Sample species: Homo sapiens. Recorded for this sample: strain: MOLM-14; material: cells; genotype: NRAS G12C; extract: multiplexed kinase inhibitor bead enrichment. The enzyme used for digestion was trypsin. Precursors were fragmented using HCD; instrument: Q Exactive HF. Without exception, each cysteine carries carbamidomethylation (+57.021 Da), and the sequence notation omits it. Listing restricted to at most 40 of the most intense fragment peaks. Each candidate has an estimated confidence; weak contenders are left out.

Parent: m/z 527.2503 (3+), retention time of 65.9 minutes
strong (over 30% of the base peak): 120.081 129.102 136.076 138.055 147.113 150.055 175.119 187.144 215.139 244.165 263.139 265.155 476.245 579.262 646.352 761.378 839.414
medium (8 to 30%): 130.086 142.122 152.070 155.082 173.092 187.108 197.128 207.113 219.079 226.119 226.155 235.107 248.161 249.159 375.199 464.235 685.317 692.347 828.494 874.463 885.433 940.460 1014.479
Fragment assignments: y1 +R 175.119, y5 685.317, y7 +SI 885.433, y8 +E 1014.479, b2 +AM(+15.99) 219.079, b2-CH4SO 155.082, b3-CH4SO 226.119, Y immonium 136.076
Assignment: AM(+15.99)AYLESINCVHR
Confidence: 0.90
Error: +0.5 ppm | Protein: Protein-tyrosine kinase 2-beta (PTK2B, Q14289) | Position in protein: 536-548 | Observed mass: 1578.729 Da
Probably mixed in: ITFIDSETK [z=2] - y1 147.113, b2 215.139, y2 248.161, y4 464.235, y5 579.262, y6 692.347, y7 839.414, y8 940.460